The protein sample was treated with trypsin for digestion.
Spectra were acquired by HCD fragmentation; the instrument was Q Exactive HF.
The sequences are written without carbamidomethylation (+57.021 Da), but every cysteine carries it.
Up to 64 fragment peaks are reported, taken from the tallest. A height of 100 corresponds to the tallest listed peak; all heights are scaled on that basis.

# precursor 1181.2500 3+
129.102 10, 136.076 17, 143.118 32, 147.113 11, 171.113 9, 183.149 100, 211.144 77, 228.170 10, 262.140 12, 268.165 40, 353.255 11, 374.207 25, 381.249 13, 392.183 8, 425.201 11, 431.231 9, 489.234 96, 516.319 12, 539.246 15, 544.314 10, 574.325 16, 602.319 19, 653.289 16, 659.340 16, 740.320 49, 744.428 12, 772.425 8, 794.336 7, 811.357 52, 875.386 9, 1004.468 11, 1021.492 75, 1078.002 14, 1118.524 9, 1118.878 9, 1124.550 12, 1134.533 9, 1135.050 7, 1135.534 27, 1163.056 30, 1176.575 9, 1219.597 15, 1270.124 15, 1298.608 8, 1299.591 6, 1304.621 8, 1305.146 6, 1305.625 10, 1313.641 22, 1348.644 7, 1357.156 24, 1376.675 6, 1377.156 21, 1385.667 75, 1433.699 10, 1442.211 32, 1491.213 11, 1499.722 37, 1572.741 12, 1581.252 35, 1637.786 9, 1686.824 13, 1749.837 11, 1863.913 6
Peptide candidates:
1. GLPLYDLGSSTLGINRPFNNNYNPIASNNYDK (0.99)
Modifications: none; Formula: C157H237N43O51; Share of listed intensity explained: 91%; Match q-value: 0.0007; Residues whose order the peaks leave open: G1-L2, N15-N21, P24-I25
Fragment annotation:
* 147.11 = y1
* 262.14 = y2
* 425.20 = y3
* 539.25 = y4
* 653.29 = y5
* 740.32 = y6
* 811.36 = y7
* 1021.49 = y9
* 1135.53 = y10
* 1298.61 = y11
* 1078.00 = y18++
* 1134.53 = y19++
* 1163.06 = y20++
* 1219.60 = y21++
* 1270.12 = y22++
* 1313.64 = y23++
* 1357.16 = y24++
* 1385.67 = y25++
* 1442.21 = y26++
* 1499.72 = y27++
* 1581.25 = y28++
* 1637.79 = y29++
* 1124.55 = y30+++
* 171.11 = b2
* 268.17 = b3
* 381.25 = b4
* 544.31 = b5
* 659.34 = b6
* 772.43 = b7
* 129.10 = y1-H2O
* 794.34 = y7-NH3
* 1004.47 = y9-NH3
* 1118.52 = y10-NH3
* 1304.62 = y23-H2O++
* 1348.64 = y24-NH3++
* 1376.68 = y25-H2O++
* 1377.16 = y25-NH3++
* 1433.70 = y26-NH3++
* 1491.21 = y27-NH3++
* 1572.74 = y28-NH3++
* 143.12 = a2
* 353.26 = a4
* 516.32 = a5
* 744.43 = a7
* 183.15 = internal LP-CO
* 211.14 = internal LP
* 374.21 = internal PLY
* 392.18 = internal LYD
* 489.23 = internal PLYD
* 602.32 = internal PLYDL
* 136.08 = imm. Y